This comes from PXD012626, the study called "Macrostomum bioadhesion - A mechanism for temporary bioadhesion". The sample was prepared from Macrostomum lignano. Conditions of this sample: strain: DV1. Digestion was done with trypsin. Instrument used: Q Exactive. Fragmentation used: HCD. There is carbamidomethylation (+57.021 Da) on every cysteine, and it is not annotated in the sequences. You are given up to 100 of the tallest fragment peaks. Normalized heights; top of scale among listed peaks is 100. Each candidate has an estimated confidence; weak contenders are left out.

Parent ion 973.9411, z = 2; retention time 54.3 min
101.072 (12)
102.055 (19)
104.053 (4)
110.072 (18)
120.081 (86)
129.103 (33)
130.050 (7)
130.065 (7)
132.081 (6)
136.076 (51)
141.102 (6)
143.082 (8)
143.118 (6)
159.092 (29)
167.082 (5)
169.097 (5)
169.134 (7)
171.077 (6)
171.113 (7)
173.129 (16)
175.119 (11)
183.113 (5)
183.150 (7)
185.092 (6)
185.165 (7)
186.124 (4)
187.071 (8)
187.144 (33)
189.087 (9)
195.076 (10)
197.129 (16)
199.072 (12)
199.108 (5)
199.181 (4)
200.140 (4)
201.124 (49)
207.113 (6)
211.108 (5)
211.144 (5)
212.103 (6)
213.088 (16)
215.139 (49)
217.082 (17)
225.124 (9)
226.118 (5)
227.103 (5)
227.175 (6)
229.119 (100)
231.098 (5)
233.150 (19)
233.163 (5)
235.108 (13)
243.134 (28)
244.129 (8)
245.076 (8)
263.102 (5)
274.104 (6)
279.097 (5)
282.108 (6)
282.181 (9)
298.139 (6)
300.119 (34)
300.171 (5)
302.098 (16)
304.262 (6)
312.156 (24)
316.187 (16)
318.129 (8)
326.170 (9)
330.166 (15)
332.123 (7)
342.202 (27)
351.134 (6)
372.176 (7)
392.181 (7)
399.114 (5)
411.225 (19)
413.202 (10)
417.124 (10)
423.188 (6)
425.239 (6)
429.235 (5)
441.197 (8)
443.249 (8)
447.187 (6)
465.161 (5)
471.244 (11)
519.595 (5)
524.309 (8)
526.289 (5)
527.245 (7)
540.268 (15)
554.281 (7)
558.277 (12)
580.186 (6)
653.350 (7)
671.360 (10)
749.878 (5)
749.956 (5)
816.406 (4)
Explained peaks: y1-H2O = 102.055, F immonium = 120.081, Y immonium = 136.076, a2 = 201.124, b2-H2O = 211.108, y2-H2O = 215.139, b2 = 229.119, y2 = 233.150, internal SET-H2O = 300.119, internal DGE = 302.098, internal IES-H2O = 312.156, y3-H2O = 316.187, internal SET = 318.129, internal IES = 330.166, b3 = 342.202, internal EIE = 372.176, internal LYD = 392.181, internal DGED = 417.124, a4 = 443.249, internal YDGE = 465.161, b4 = 471.244, b5-H2O = 540.268, b5 = 558.277, b6-H2O = 653.350, b6 = 671.360, b7-H2O = 816.406
Putative peptide: VEIESLYDGEDFSETLT, probability 85%
Mods: none; Calculated mass: 1945.8680 Da; Precursor mass error: -0.2 ppm; Matched intensity: 49%; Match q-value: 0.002; Measured neutral mass: 1945.868 Da; Peptide ends: one end was not made by the enzyme; Order not fixed by the main ion series: V1-E2, Y7-T15, L16-T17